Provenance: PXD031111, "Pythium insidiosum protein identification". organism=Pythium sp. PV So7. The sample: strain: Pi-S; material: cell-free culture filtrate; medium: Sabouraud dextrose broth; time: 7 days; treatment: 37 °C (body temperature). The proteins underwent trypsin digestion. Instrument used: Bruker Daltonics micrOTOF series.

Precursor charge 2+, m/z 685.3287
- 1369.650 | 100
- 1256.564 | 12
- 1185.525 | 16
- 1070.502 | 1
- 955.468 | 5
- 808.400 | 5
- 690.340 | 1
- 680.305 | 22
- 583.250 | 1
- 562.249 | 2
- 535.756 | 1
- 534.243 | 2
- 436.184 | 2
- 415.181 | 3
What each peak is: none made
Peptide: no reliable match